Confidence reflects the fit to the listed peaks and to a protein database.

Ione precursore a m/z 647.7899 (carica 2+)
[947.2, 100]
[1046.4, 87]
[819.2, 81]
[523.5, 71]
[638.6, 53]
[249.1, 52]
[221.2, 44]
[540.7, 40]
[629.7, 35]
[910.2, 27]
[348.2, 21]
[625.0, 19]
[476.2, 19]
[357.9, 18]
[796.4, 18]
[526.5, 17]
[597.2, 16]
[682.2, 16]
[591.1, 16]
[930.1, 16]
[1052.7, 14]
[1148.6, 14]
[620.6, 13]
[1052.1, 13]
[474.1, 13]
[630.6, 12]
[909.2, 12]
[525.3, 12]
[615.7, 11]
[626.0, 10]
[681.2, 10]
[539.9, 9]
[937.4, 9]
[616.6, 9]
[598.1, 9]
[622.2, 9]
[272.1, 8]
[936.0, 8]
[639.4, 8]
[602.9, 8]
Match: TFVQC(nem)NSNEK (99%)
Formula: C54H83N15O20S | Calculated monoisotopic mass: 1293.5660 Da | Precursor error: -0.5 ppm | Intensity explained: 59% | Bonds covered: 6 of 9 | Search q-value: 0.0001 | Residues the ladder does not order: N6-E9
Labelled peaks:
| m/z | ion |
|---|---|
| 221.2 | a2 |
| 249.1 | b2 |
| 348.2 | b3 |
| 476.2 | b4 |
| 523.5 | y8++ |
| 591.1 | y5 |
| 597.2 | y9++ |
| 638.6 | parent-H2O++ |
| 819.2 | y6 |
| 947.2 | y7 |
| 1046.4 | y8 |
| 1148.6 | b9 |

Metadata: The digestion used trypsin. The spectra come from Orbitrap Fusion Lumos, and fragmentation was by CID. Expect fragment mass errors of up to 0.5 m/z.